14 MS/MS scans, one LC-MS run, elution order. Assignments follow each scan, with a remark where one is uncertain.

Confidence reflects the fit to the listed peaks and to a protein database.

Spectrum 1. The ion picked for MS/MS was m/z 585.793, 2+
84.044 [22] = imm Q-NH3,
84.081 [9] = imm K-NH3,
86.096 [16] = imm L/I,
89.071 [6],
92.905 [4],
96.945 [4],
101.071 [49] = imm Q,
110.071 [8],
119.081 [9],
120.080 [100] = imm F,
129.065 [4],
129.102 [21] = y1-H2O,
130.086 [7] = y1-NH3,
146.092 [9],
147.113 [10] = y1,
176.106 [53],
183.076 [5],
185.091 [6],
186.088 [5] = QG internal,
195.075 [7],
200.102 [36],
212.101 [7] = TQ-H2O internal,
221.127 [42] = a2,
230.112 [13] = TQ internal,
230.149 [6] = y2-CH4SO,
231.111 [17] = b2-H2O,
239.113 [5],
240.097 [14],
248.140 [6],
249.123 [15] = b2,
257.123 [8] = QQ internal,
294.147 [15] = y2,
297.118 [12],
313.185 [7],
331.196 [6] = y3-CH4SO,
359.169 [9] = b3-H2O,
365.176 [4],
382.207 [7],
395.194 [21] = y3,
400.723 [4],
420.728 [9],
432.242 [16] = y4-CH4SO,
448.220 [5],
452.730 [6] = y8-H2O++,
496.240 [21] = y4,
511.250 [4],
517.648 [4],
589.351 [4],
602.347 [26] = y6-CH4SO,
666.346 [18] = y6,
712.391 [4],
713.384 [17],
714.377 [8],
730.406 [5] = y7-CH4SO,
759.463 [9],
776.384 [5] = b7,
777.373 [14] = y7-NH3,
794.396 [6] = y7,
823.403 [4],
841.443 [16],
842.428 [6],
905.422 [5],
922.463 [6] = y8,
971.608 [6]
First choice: FTQQGLTTM(+15.99)K, 0.99
Order not shown by the fragments: F1-T2, G5-L6

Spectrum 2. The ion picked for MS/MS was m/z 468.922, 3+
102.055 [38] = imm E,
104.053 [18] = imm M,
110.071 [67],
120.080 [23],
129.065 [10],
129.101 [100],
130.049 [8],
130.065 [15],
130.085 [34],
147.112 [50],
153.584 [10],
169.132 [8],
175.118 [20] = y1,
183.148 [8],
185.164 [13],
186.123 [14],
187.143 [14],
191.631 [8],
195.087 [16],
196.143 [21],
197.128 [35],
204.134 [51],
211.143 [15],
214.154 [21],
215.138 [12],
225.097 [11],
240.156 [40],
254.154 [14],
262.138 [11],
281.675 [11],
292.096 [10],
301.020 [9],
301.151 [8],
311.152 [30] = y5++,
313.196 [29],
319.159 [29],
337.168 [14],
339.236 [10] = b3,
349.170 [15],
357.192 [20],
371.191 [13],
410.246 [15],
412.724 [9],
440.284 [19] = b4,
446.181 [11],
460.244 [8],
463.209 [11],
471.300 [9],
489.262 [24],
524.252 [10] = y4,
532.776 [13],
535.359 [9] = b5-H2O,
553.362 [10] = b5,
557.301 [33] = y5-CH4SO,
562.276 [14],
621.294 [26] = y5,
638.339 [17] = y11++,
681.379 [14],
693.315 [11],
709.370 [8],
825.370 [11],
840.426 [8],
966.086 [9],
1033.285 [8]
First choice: KPLTITEPTM(+15.99)TR as its M+1 isotope, 0.85
Order not shown by the fragments: P2-L3, T6-E7, T9-T11

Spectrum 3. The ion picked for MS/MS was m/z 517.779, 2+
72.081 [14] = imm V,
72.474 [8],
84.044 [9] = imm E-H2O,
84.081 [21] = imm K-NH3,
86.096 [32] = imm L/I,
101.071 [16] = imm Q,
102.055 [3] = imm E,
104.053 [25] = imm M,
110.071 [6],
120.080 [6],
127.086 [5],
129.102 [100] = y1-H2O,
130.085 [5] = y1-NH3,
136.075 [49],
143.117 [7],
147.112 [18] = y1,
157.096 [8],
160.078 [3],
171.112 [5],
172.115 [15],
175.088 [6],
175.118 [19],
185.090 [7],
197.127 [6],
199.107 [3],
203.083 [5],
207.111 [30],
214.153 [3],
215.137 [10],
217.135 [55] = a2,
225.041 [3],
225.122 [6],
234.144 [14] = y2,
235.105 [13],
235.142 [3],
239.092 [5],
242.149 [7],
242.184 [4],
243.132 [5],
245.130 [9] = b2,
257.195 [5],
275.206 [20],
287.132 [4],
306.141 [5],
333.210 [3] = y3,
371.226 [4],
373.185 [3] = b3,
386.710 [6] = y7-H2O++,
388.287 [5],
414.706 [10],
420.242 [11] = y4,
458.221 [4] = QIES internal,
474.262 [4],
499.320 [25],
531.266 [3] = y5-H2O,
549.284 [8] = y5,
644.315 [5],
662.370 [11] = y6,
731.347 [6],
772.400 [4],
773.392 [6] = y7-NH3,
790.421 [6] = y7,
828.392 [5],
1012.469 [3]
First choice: MLQIESVSK, 0.99
Order not shown by the fragments: M1-L2

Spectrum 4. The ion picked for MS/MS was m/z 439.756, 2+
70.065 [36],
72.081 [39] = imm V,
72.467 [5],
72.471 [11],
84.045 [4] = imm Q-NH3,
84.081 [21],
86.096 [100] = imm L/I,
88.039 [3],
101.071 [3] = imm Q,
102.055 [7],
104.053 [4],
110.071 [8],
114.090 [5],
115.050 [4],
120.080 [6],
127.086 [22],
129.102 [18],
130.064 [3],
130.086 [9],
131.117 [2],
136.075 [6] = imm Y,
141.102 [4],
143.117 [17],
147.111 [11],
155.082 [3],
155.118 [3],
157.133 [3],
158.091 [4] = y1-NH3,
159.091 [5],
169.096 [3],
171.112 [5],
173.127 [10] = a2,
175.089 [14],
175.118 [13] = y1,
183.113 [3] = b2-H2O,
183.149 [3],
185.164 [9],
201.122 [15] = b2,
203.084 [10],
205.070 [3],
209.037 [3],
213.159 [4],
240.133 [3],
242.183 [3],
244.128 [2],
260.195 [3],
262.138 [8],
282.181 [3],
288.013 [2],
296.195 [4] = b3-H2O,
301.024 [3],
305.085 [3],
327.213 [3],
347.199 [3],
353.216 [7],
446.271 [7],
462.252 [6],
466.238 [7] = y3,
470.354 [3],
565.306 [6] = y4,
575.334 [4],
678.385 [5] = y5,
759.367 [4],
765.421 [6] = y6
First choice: LSLVYQR, 0.99
Order not shown by the fragments: Y5-Q6

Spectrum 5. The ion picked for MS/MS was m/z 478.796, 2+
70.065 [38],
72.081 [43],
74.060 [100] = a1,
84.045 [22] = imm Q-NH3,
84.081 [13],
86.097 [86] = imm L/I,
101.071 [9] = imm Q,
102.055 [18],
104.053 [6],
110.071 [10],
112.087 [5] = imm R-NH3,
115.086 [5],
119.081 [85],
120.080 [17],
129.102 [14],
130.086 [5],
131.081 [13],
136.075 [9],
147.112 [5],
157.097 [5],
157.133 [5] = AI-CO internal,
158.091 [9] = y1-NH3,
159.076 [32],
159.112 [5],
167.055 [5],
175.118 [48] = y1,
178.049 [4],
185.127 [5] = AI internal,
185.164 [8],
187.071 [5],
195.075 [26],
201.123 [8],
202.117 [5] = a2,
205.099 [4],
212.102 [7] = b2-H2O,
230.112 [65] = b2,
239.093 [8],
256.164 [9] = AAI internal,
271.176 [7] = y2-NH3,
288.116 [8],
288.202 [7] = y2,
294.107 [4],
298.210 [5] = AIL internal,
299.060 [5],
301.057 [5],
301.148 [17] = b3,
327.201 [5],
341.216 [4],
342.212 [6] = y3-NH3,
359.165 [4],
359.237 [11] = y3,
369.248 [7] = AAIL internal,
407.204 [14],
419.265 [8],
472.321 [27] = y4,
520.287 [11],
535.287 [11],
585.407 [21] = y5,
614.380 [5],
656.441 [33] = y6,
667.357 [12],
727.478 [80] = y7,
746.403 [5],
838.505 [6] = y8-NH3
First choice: TQAAILAIR, 0.99
Order not shown by the fragments: T1-Q2
Probable co-eluting peptide: TGEFITMR [z=2] - b2 159.076, b3 288.116, y3 407.204, y4 520.287, y5 667.357

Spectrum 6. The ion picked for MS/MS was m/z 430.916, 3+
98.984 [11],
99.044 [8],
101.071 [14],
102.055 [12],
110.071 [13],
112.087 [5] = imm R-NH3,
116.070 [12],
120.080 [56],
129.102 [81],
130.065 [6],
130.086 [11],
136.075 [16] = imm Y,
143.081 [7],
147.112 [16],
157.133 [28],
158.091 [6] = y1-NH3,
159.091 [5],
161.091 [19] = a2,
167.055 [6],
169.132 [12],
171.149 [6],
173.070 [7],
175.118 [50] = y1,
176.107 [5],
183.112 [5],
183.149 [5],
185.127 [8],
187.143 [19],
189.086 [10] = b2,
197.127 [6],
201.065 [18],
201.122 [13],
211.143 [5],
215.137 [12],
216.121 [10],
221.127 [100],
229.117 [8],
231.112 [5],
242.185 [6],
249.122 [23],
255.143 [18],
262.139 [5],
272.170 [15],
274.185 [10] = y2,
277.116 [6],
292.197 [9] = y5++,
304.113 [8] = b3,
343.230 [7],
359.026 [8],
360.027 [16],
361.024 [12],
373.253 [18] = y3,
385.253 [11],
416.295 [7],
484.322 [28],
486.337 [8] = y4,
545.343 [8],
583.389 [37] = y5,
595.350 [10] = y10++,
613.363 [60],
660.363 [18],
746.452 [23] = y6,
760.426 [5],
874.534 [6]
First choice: TSDIKYPLVVR, 0.99
Order not shown by the fragments: I4-K5
Probable co-eluting peptide: TFEVIPR [z=2] - b2 249.122, y2 272.170, y3 385.253, y4 484.322, y5 613.363, y6 760.426

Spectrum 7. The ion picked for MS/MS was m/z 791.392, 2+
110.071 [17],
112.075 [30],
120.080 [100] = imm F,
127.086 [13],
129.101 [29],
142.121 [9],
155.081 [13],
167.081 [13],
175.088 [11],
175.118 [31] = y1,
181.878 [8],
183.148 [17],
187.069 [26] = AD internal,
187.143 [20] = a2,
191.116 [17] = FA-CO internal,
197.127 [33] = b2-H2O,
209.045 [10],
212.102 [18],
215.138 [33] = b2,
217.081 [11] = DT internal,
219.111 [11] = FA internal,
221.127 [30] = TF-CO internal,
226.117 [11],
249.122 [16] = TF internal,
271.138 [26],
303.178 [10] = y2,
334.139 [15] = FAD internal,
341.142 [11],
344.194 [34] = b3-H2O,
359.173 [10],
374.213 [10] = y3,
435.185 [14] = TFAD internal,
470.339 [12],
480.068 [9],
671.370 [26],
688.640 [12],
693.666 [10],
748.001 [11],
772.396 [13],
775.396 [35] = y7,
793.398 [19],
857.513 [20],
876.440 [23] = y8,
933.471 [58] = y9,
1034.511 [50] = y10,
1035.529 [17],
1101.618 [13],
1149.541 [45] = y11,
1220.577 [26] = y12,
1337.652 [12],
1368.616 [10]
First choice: ITFADTGTSSNIAQR, 0.99
Order not shown by the fragments: I1-T2, S9-I12

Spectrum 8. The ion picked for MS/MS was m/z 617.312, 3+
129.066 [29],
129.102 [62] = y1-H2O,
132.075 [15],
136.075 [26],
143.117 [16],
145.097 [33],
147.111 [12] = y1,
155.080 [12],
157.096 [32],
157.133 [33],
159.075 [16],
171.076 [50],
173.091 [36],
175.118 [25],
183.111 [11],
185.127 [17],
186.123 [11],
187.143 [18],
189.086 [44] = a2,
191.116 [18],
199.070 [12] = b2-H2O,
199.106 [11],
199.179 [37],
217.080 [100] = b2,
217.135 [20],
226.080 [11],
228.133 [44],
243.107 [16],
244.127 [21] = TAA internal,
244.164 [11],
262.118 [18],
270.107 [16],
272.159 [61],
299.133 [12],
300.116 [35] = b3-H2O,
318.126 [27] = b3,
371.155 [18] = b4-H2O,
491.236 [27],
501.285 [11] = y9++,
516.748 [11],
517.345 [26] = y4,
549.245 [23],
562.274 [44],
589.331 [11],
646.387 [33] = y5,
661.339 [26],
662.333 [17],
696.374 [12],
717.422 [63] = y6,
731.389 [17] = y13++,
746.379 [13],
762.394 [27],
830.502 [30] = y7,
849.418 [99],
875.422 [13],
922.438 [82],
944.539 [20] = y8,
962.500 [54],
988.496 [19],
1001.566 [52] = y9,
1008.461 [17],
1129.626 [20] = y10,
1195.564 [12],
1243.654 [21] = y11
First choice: TDTAAFNQGNLAETLRK, 0.99
Order not shown by the fragments: T1-D2, A5-F6, T14-R16

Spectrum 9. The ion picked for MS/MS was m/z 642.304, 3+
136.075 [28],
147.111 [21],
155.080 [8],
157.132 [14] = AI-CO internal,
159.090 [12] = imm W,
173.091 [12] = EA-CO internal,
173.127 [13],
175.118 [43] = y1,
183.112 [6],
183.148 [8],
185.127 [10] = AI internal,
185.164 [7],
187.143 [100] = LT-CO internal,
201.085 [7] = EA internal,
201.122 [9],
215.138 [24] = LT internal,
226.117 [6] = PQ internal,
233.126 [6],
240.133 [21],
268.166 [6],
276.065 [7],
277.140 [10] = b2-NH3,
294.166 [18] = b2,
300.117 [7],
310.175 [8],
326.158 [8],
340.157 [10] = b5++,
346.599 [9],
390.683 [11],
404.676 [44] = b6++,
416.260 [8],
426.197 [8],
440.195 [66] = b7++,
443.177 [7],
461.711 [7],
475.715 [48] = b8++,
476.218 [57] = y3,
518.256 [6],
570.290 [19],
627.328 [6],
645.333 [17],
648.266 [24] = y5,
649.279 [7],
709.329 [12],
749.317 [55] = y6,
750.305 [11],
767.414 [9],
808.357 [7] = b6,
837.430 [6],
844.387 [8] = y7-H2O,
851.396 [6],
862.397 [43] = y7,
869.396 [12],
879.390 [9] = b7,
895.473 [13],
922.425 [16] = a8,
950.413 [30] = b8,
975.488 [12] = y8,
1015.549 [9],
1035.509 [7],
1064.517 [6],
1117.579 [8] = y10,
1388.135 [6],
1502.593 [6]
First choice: HRPQC(+57.02)EAAILTGDWDR, 0.99
Order not shown by the fragments: H1-R2, P3-C5, G12-D13, W14-D15

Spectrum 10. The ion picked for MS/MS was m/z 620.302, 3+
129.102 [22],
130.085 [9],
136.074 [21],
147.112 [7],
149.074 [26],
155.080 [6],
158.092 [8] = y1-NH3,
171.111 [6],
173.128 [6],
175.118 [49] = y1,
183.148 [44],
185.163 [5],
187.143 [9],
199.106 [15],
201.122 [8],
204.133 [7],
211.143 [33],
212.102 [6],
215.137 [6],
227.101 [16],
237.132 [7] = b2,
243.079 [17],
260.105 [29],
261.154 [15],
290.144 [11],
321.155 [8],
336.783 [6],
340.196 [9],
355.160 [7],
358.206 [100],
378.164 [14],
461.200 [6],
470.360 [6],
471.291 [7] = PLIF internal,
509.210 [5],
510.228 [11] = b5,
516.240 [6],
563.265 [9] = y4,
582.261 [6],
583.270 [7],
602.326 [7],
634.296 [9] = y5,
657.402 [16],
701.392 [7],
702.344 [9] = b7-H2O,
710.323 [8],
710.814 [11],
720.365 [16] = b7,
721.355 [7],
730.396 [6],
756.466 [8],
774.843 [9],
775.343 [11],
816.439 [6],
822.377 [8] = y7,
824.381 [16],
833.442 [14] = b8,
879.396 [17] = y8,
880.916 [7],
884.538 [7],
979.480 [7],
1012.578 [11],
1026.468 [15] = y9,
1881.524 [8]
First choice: VHTGDPLIFGSTAEQMR, 0.99
Order not shown by the fragments: V1-H2, T3-D5, P6-L7, S11-T12, E14-M16

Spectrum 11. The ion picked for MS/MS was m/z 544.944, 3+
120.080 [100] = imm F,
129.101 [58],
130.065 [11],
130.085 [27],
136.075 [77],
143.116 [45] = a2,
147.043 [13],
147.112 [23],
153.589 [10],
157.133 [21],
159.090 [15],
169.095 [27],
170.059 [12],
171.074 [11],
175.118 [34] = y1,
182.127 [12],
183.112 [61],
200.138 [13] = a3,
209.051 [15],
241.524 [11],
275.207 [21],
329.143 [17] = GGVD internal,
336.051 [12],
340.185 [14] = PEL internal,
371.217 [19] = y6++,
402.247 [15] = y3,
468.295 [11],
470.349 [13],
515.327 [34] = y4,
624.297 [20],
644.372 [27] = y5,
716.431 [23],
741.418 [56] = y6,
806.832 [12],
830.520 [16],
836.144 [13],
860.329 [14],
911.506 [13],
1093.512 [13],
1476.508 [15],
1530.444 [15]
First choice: IGGVDSDFTPELVQR, 0.90
Order not shown by the fragments: I1-T9, V13-Q14

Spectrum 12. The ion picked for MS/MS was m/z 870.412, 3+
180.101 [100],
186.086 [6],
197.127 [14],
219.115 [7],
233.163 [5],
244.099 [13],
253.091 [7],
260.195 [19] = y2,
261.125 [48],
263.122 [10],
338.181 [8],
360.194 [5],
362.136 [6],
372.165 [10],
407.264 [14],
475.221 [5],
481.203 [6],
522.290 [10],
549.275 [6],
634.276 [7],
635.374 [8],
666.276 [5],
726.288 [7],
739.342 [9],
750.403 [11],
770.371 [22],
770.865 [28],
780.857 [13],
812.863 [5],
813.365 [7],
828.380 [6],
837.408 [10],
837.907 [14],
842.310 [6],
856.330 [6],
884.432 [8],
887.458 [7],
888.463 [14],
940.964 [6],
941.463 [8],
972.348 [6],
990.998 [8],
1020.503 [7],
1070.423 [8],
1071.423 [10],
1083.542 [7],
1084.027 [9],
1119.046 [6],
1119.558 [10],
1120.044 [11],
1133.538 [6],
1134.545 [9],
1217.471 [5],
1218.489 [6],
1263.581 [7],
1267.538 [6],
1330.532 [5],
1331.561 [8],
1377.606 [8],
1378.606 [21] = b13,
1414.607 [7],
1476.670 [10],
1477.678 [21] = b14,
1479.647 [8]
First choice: MAEFM(+15.99)NANIPGVSVPQEM(+15.99)IEELK, 0.45; else M(+15.99)AEFMNANIPGVSVPQEM(+15.99)IEELK, 0.15
Same sequence; the site is what is uncertain.

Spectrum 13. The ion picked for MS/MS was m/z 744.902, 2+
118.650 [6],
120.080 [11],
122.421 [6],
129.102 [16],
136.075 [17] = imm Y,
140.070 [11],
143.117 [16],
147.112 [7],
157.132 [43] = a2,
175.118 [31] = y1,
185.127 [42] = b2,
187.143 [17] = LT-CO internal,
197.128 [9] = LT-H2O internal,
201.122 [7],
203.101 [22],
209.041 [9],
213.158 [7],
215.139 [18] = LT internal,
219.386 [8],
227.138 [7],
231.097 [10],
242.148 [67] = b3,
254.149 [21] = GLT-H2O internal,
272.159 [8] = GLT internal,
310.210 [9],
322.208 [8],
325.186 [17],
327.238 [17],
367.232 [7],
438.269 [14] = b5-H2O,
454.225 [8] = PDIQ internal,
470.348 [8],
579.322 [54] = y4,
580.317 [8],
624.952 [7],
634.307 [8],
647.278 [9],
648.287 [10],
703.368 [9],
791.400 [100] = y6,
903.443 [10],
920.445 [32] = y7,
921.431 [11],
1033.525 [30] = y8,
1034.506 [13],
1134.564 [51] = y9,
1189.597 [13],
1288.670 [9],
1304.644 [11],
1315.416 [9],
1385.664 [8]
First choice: ALGLTLEPDIQYR, 0.99
Order not shown by the fragments: A1-L2, P8-D9, I10-Y12

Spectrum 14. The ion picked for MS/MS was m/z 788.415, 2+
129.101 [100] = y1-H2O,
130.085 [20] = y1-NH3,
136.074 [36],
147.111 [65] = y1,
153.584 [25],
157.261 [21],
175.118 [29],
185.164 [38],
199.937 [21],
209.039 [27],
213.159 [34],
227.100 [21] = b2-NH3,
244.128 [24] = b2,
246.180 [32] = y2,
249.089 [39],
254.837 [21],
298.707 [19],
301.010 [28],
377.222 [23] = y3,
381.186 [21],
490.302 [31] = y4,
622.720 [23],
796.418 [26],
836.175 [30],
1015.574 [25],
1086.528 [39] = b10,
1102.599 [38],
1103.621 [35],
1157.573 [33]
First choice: KDLSDDALLDLMVK, 0.90
Order not shown by the fragments: K1-D2, L3-D10

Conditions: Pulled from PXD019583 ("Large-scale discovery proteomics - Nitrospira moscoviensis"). Species: Nitrospira moscoviensis. The protease here was trypsin. MS/MS acquired on Q Exactive.